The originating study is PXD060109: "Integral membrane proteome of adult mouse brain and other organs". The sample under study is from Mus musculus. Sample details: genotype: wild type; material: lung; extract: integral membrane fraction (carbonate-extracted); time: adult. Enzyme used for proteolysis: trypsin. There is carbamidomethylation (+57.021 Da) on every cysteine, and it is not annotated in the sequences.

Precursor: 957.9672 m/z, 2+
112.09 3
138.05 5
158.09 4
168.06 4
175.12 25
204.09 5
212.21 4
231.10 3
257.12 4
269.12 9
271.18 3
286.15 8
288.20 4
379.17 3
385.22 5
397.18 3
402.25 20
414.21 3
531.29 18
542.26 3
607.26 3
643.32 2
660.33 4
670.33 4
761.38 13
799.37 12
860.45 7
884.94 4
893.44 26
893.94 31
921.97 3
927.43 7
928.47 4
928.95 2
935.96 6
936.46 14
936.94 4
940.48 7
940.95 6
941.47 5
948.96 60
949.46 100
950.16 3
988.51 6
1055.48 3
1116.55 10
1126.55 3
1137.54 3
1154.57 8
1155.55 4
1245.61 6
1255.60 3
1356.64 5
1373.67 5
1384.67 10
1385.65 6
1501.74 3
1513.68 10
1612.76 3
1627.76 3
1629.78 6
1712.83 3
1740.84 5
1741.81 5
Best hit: ERQQQEQQVTEENLR (prob. 99%)
Modifications: none | Formula: C76H127N27O31 | Monoisotopic mass: 1913.9191 Da | Precursor error: +0.4 ppm | Share of listed intensity explained: 81% | Backbone bonds with an ion: 14 of 14 | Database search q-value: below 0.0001 | Protein match: Plasmalemma vesicle-associated protein (Plvap, Q91VC4) | Protein's organism: Mus musculus
Peak identities: 175.12 -> y1; 288.20 -> y2; 402.25 -> y3; 531.29 -> y4; 660.33 -> y5; 761.38 -> y6; 860.45 -> y7; 988.51 -> y8; 1116.55 -> y9; 1245.61 -> y10; 1373.67 -> y11; 1501.74 -> y12; 1629.78 -> y13; 893.44 -> y14(2+); 286.15 -> b2; 414.21 -> b3; 542.26 -> b4; 670.33 -> b5; 799.37 -> b6; 927.43 -> b7; 1055.48 -> b8; 1154.57 -> b9; 1255.60 -> b10; 1384.67 -> b11; 1513.68 -> b12; 158.09 -> y1-NH3; 271.18 -> y2-NH3; 385.22 -> y3-NH3; 1356.64 -> y11-NH3; 1612.76 -> y13-NH3; 884.94 -> y14-NH3(2+); 269.12 -> b2-NH3; 397.18 -> b3-NH3; 1137.54 -> b9-NH3; 1126.55 -> a9; 948.96 -> p-H2O(2+); 949.46 -> p-NH3(2+); 231.10 -> internal TE; 257.12 -> internal QQ; 112.09 -> immonium R-NH3; 893.94 -> y14(2+) isotope